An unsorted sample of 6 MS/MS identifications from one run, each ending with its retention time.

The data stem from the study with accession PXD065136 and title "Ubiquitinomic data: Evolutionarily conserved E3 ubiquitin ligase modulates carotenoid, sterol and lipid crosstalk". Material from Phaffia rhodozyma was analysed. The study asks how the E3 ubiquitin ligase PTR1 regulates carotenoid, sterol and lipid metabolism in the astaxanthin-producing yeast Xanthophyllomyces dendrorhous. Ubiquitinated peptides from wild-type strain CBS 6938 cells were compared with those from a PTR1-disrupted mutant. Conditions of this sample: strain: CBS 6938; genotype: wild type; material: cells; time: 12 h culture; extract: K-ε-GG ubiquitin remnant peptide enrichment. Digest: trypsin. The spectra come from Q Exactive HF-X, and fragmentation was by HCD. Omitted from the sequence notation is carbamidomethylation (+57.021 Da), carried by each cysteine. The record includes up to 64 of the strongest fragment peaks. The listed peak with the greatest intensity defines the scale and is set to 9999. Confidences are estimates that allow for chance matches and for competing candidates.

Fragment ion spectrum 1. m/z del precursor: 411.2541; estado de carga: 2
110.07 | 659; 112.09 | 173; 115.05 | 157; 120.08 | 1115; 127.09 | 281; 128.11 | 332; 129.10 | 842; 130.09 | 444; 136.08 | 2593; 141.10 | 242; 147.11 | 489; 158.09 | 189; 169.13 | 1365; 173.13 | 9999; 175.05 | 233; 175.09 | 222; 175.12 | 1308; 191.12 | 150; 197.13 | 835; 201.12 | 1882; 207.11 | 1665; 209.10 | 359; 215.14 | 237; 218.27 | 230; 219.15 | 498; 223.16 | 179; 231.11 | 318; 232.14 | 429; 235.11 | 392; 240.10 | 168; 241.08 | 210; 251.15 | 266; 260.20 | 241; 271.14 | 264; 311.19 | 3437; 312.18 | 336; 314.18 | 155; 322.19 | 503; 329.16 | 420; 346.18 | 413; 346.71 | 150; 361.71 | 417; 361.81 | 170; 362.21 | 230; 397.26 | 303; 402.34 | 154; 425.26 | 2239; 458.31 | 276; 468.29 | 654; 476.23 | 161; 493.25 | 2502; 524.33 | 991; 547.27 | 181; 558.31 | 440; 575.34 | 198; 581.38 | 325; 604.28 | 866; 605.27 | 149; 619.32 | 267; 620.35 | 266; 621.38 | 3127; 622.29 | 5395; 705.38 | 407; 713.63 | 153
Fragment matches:
mz,ion
175.12,y1
312.18,y2
425.26,y3
524.33,y4
621.38,y5
311.19,y5++
201.12,b2
158.09,y1-NH3
173.13,a2
169.13,internal PV-CO
197.13,internal PV
223.16,internal LH-CO
251.15,internal LH
110.07,imm H
112.09,imm R-NH3
Top candidate: SIPVLHR
Confidence in the match: 98%
Elution time: 32.7 minutes

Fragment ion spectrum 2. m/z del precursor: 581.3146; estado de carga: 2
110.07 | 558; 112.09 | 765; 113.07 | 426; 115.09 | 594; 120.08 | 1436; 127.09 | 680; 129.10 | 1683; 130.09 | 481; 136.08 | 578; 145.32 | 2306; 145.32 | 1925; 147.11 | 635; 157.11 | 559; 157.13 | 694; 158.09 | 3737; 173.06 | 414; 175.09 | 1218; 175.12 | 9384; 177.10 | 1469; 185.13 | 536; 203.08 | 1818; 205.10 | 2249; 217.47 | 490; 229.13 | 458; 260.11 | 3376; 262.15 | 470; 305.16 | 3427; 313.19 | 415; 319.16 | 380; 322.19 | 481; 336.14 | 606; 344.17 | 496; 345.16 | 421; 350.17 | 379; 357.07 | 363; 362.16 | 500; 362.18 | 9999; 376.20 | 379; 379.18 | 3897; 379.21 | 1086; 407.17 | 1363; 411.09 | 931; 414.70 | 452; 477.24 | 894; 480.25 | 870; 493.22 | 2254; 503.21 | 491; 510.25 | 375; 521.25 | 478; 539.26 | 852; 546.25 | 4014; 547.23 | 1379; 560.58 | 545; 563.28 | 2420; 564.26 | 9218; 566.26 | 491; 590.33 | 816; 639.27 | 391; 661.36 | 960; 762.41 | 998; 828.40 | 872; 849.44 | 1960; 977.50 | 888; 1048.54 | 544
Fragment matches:
mz,ion
175.12,y1
262.15,y2
477.24,y4
590.33,y5
661.36,y6
762.41,y7
849.44,y8
977.50,y9
1048.54,y10
185.13,b2
313.19,b3
157.11,y1-H2O
158.09,y1-NH3
480.25,y9-H2O++
157.13,a2
112.09,imm R-NH3
Top candidate: IAQSTALNTSR
Confidence in the match: 99%
Elution time: 23.3 minutes

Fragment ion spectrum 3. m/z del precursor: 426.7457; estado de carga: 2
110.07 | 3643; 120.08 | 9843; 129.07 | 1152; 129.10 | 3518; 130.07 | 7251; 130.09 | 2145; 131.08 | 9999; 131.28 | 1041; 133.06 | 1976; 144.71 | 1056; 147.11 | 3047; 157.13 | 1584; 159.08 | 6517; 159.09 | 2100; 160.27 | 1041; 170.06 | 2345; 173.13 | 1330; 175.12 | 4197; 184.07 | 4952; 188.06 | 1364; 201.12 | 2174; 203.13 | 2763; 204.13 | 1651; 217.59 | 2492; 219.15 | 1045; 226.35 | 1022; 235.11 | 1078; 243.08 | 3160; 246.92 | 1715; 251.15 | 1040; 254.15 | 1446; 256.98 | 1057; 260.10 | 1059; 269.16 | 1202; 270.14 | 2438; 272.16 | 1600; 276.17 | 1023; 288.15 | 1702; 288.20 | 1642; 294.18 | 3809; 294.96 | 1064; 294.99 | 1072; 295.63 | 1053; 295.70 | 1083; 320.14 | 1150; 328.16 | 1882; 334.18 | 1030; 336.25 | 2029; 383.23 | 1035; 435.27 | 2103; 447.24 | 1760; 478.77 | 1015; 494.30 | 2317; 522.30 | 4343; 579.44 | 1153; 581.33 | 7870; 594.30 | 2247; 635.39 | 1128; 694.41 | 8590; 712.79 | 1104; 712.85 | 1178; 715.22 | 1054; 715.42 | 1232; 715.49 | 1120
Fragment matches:
mz,ion
147.11,y1
294.18,y2
494.30,y4
581.33,y5
694.41,y6
383.23,y7++
159.08,b2
272.16,b3
129.10,y1-H2O
130.09,y1-NH3
276.17,y2-H2O
254.15,b3-H2O
131.08,a2
270.14,internal LSS-H2O
288.15,internal LSS
120.08,imm F
Top candidate: SALSSLFK
Confidence in the match: 99%
Elution time: 78.1 minutes

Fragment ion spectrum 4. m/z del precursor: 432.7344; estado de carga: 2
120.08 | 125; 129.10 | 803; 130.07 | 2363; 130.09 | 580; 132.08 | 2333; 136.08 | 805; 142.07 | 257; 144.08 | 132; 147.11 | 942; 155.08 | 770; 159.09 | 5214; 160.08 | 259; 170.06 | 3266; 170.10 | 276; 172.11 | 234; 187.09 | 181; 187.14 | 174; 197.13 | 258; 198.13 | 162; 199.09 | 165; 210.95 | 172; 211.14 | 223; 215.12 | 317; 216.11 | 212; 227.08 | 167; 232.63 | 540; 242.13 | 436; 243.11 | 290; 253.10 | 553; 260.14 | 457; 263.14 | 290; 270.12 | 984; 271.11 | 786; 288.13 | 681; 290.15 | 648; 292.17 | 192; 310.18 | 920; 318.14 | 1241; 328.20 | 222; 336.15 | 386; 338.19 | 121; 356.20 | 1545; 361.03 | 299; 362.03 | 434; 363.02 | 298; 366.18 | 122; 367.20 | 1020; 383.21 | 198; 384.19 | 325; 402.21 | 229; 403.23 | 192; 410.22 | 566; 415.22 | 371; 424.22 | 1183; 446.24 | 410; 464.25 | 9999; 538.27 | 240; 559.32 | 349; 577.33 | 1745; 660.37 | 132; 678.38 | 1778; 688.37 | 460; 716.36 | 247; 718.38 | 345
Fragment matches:
mz,ion
147.11,y1
310.18,y2
367.20,y3
464.25,y4
232.63,y4++
577.33,y5
678.38,y6
288.13,b2
129.10,y1-H2O
130.09,y1-NH3
292.17,y2-H2O
446.24,y4-H2O
660.37,y6-H2O
270.12,b2-H2O
383.21,b3-H2O
260.14,a2
424.22,prec-NH3++
155.08,internal PG
211.14,internal IP
318.14,internal PGY
136.08,imm Y
159.09,imm W
Top candidate: WTIPGYK
Confidence in the match: 99%
Elution time: 72.2 minutes

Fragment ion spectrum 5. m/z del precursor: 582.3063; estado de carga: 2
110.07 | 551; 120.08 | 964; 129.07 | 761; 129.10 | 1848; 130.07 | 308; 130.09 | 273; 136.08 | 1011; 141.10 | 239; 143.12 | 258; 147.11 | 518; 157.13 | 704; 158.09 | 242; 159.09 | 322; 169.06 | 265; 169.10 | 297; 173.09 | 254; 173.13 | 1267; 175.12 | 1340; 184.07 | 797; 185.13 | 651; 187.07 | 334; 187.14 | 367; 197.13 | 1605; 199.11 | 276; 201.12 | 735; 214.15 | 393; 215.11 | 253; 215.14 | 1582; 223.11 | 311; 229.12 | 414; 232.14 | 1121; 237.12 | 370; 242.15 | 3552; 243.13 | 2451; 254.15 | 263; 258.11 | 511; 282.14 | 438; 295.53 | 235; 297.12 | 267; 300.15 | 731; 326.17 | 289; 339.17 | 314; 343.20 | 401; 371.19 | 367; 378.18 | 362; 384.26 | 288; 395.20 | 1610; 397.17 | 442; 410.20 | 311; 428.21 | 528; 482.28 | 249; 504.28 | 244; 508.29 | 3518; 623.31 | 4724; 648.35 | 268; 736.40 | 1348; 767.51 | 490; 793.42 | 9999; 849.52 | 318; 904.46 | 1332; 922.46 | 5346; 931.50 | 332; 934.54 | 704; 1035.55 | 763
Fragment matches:
mz,ion
175.12,y1
232.14,y2
395.20,y3
508.29,y4
623.31,y5
736.40,y6
793.42,y7
922.46,y8
1035.55,y9
129.07,b2
242.15,b3
371.19,b4
428.21,b5
158.09,y1-NH3
215.11,y2-NH3
378.18,y3-NH3
904.46,y8-H2O
410.20,b5-H2O
214.15,a3
343.20,a4
157.13,internal AL-CO
169.06,internal EG-H2O
185.13,internal AL
187.07,internal EG
201.12,internal ID-CO
215.14,internal LE-CO
229.12,internal ID
243.13,internal LE
282.14,internal LEG-H2O
300.15,internal LEG
136.08,imm Y
Top candidate: GALEGIDLYGR
Confidence in the match: 99%
Elution time: 75.0 minutes

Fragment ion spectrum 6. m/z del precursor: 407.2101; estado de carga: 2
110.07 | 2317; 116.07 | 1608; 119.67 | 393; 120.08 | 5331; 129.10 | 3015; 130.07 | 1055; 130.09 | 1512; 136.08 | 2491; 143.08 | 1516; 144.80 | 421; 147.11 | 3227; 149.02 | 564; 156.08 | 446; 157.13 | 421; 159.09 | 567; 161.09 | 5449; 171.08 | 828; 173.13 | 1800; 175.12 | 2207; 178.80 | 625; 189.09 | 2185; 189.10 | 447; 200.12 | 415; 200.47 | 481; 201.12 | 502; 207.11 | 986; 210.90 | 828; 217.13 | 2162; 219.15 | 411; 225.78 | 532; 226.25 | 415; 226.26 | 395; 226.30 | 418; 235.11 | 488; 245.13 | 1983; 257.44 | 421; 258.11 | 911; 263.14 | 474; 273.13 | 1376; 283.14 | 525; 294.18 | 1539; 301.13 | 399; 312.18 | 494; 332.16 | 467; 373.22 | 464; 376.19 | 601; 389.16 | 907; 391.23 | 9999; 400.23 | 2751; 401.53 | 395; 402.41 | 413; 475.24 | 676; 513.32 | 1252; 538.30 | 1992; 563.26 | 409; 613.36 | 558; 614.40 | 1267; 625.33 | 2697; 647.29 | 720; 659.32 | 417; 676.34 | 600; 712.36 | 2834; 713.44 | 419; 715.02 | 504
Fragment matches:
mz,ion
147.11,y1
294.18,y2
391.23,y3
538.30,y4
625.33,y5
712.36,y6
189.09,b2
129.10,y1-H2O
130.09,y1-NH3
373.22,y3-H2O
171.08,b2-H2O
258.11,b3-H2O
161.09,a2
207.11,internal SF-CO
217.13,internal FP-CO
235.11,internal SF
245.13,internal FP
332.16,internal SFP
120.08,imm F
Top candidate: TSSFPFK
Confidence in the match: 99%
Elution time: 50.6 minutes